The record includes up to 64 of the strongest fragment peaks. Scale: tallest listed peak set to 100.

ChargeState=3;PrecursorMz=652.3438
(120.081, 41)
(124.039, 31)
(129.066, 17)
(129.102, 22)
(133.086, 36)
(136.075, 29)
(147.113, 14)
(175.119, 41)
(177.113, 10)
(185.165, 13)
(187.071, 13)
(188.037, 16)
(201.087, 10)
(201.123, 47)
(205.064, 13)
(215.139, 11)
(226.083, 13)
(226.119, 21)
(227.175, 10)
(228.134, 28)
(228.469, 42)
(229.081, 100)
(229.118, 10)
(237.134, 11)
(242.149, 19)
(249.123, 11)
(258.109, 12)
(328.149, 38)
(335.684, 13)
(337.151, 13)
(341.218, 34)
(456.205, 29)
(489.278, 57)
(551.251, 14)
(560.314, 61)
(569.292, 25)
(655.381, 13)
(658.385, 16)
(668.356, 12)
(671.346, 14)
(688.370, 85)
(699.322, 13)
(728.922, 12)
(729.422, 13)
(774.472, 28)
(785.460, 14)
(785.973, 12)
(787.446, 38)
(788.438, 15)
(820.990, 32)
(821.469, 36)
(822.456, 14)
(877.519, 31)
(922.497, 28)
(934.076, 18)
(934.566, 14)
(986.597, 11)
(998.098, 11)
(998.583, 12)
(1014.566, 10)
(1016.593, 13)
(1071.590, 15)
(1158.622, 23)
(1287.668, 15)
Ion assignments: 147.113: y1 +K, 774.472: y7, 1016.593: y9 +EI, 922.497: y16^2+, 337.151: b3 +(pyro)-QPQ, 551.251: b5 +VD, 129.102: y1-H2O, 998.583: y9-H2O
Best candidate: (pyro)-QPQVDM(ox)LQEISNSLLIK [high, 90%]
Mods: cyclisation to pyroglutamate on the N-terminus and oxidation on M6
Error: +0.7 ppm
Explained intensity: 10%
Species: Homo sapiens
Neutral mass: 1954.010 Da
Order taken from the database: P2-Q3, V4-D5, M6-Q8, E9-I10, S11-I16

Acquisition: The sample under study is from Homo sapiens. Experimental condition: strain: HEK-293T; material: nuclear extract; extract: mNeonGreen-Trap immunoprecipitation. Peptides were produced with trypsin as the protease. Instrument used: Orbitrap Exploris 480. Fragmentation used: HCD.